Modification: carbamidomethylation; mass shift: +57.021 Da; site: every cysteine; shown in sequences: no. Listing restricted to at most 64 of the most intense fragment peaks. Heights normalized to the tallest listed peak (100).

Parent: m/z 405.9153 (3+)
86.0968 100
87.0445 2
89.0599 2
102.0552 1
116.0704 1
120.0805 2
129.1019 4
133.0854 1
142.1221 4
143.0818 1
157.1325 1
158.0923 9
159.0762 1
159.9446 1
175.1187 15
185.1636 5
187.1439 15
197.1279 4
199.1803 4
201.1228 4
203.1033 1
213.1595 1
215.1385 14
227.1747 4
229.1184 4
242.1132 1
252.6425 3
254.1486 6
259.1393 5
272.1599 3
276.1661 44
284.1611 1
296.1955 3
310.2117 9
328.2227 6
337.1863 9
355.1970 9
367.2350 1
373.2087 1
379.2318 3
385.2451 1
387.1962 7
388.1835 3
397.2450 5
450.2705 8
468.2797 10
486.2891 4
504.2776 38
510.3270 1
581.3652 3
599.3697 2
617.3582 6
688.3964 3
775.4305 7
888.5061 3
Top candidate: ITLLSALVETR - 0.99
Modified residues: none | Error: +0.5 ppm | Explained intensity: 81% | Cleavages seen: 8 of 10 | Protein match: Alpha-1-antichymotrypsin (SERPINA3, P01011) | Position in protein: 380-390 | Protein's organism: Homo sapiens | Observed mass: 1214.724 Da | Stretches of unproven order: I1-T2, V8-E9
Ions assigned: 175.1187 = y(1) | 276.1661 = y(2) | 504.2776 = y(4) | 252.6425 = y(4)++ | 617.3582 = y(5) | 688.3964 = y(6) | 775.4305 = y(7) | 888.5061 = y(8) | 215.1385 = b(2) | 328.2227 = b(3) | 599.3697 = b(6) | 158.0923 = y(1)-NH3 | 259.1393 = y(2)-NH3 | 387.1962 = y(3)-H2O | 388.1835 = y(3)-NH3 | 197.1279 = b(2)-H2O | 310.2117 = b(3)-H2O | 510.3270 = b(5)-H2O | 581.3652 = b(6)-H2O | 187.1439 = a(2) | 159.0762 = internal-SA | 185.1636 = internal-LV-CO | 199.1803 = internal-LL-CO | 201.1228 = internal-LS | 213.1595 = internal-LV | 227.1747 = internal-LL | 229.1184 = internal-VE | 254.1486 = internal-LSA-H2O | 272.1599 = internal-LSA | 385.2451 = internal-LLSA | 86.0968 = imm. L/I | 102.0552 = imm. E

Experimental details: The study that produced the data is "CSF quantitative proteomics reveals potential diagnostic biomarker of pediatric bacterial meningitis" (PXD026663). Organism of origin: Homo sapiens. The sample: material: cerebrospinal fluid. Proteins were subjected to digestion with trypsin. Mass spectrometer used: Q Exactive. The software merged each recognised isotope cluster into one peak at charge 1.